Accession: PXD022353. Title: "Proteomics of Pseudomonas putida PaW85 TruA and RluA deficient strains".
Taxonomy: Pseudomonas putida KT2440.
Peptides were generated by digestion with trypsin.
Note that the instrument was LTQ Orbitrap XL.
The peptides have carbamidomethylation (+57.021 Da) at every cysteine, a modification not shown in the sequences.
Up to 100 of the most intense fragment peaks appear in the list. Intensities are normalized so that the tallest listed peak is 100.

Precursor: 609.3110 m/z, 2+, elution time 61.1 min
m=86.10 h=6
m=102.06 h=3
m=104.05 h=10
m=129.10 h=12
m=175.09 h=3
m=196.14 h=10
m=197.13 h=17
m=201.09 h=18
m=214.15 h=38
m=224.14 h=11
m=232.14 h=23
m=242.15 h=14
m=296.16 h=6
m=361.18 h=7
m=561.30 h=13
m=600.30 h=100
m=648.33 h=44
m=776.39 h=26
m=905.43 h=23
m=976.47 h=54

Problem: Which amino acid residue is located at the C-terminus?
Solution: Arginine (R).

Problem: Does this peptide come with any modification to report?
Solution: Modifications to report: none.

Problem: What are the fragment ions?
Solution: 232.14 y2 +GR, 361.18 y3 +E, 561.30 y5 +SL, 648.33 y6 +S, 776.39 y7 +Q, 905.43 y8 +E, 976.47 y9 +A, 242.15 b2 +QL, 224.14 b2-H2O, 296.16 b3-NH3, 214.15 a2, 600.30 precursor-H2O 2+, 201.09 int AE, 86.10 immonium L/I, 102.06 immonium E

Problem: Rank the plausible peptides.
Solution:
1. QLAEQSSLEGR - 99%

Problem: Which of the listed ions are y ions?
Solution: y2, y3, y5, y6, y7, y8 and y9.

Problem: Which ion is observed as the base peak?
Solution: The peak at m/z 600.30 is the ion precursor-H2O 2+, which here means the whole peptide after loss of water.

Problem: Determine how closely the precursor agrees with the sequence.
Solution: Calculated m/z 609.3097 implies an error of +2.2 ppm.

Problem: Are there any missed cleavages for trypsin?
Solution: Zero missed sites.